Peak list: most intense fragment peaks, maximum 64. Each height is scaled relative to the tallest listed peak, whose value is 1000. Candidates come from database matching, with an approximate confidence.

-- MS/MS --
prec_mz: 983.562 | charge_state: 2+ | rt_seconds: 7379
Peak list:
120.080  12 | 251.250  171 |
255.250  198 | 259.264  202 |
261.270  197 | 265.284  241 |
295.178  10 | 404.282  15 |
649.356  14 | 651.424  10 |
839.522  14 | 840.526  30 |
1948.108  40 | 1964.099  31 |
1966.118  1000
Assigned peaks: y(3) 651.424, y(5) 839.522, b(1) 404.282, p 1966.118, immonium F 120.080
Candidate: (tmtpro)-VMGTFSTVTSTVK(tmtpro)
Posterior probability: 90%
PTMs: a TMTpro tag on the N-terminus and a TMTpro tag on K13 | Chemical formula: C75[13C]14H150N16[15N]4O26S | Matched intensity: 48% | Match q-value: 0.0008 | Source protein: Signal recognition particle receptor subunit alpha (Srpra, G3HFJ5) | Taxon: Cricetulus griseus | Measured neutral mass: 1965.109 Da | Order not fixed by the main ion series: M2-V8, T9-S10, T11-K13

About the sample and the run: The specimen is from Cricetulus griseus. The sample: run type: fraction series; strain: CHO-K1 GS; material: cells; extract: tryptic peptides, high pH reversed-phase fraction; fraction: fraction 4. Peptides were produced with trypsin as the protease. The instrument in this experiment was timsTOF Pro.